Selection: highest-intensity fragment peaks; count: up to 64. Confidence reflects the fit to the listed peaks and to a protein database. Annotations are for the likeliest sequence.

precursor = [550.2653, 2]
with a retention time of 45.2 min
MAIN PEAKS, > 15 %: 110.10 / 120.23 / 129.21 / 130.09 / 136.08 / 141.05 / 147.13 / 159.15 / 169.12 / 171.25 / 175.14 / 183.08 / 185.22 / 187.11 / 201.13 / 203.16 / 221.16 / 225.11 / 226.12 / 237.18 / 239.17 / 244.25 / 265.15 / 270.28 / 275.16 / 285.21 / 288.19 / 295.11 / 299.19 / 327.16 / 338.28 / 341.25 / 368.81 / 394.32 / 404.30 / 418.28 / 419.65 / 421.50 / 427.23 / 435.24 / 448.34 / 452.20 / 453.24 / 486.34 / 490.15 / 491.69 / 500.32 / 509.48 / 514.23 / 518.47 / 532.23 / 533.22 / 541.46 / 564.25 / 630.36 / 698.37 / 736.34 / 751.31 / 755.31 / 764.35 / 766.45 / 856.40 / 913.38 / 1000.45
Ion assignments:
175.14,y1
338.28,y2
452.20,y3
698.37,y5
755.31,y6
856.40,y7
913.38,y8
1000.45,y9
187.11,b2
244.25,b3
169.12,b2-H2O
226.12,b3-H2O
327.16,b4-H2O
630.36,b7-H2O
159.15,a2
541.46,precursor-H2O(2+)
120.23,imm(F)
Plausible peptides: {"VSGTGFVNM[Dioxidation]R": 0.80}

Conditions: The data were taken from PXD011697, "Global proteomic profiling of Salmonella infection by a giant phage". Sample from Salmonella phage SPN3US. Recorded for this sample: material: cells; medium: M9CA medium with glucose. enzyme=trypsin. Acquisition was done on Orbitrap Fusion Lumos. Fragment masses are of low resolution, good to about 0.5 m/z.